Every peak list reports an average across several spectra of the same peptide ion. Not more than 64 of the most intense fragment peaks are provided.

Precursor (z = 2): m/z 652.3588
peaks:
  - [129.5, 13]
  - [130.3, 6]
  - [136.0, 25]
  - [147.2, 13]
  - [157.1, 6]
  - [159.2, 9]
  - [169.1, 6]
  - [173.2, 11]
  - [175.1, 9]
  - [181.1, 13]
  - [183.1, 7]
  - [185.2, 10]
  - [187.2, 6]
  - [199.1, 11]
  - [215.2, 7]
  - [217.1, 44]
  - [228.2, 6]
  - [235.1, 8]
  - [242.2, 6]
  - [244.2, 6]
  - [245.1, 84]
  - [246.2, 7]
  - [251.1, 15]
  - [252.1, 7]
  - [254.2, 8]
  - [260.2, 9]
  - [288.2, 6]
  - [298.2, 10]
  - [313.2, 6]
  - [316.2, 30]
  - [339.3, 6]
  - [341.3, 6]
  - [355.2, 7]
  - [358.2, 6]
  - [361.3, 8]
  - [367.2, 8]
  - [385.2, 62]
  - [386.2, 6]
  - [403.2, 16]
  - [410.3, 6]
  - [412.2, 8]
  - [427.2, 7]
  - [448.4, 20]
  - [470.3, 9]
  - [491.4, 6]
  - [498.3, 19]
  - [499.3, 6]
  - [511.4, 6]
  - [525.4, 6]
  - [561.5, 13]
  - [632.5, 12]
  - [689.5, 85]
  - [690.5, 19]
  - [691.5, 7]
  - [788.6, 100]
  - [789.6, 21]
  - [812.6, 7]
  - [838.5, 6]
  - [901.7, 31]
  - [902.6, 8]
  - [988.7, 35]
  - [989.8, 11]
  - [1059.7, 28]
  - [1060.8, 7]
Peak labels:
- 147.2: y1 +K
- 260.2: y2 +I
- 361.3: y3 +T
- 448.4: y4 +S
- 561.5: y5 +L
- 632.5: y6 +A
- 689.5: y7 +G
- 788.6: y8 +V
- 901.7: y9 +I
- 988.7: y10 +S
- 1059.7: y11 +A
- 245.1: b2 +DE
- 316.2: b3 +A
- 403.2: b4 +S
- 130.3: y1-NH3
- 242.2: y2-H2O
- 298.2: b3-H2O
- 385.2: b4-H2O
- 498.3: b5-H2O
- 838.5: b9-H2O
- 217.1: a2
- 288.2: a3
- 690.5: y7 13C
- 789.6: y8 13C
- 902.6: y9 13C
- 989.8: y10 13C
- 1060.8: y11 13C
What it could be: {"DEASIVGALSTIK": "confident, 99%"}
Mods: none | Share of listed intensity explained: 70% | Bonds covered: 11 of 12

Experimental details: The sample was taken from Zea mays. Fragmentation was done with HCD. Fragment masses are of low resolution, good to about 0.5 m/z.